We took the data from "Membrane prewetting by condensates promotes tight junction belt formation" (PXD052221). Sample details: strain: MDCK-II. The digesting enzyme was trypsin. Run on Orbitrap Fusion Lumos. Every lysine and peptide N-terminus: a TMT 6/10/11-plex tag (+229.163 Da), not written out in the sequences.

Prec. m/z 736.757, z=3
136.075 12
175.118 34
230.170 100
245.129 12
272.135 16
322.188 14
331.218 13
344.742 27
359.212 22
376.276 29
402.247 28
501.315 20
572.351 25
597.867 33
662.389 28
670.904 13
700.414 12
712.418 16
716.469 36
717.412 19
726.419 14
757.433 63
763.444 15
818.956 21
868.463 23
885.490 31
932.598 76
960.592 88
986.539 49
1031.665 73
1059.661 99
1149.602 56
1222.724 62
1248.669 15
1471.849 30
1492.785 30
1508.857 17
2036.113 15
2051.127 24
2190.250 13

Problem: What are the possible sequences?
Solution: EKPFVYTQGQAVLNR (99%)

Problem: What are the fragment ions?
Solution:
- imm Y, 136.075
- y1, 175.118
- cleaved tag, 230.170
- internal PF, 245.129
- y2-NH3, 272.135
- a1, 331.218
- b1, 359.212
- y3, 402.247
- y4, 501.315
- y5, 572.351
- b7^2, 662.389
- y6, 700.414
- b2, 716.469
- b8-H2O^2, 717.412
- b8^2, 726.419
- y7, 757.433
- b10^2, 818.956
- y8-NH3, 868.463
- y8, 885.490
- a4, 932.598
- b4, 960.592
- y9, 986.539
- a5, 1031.665
- b5, 1059.661
- y10, 1149.602
- b6, 1222.724
- y11, 1248.669
- y13, 1492.785
- b9, 1508.857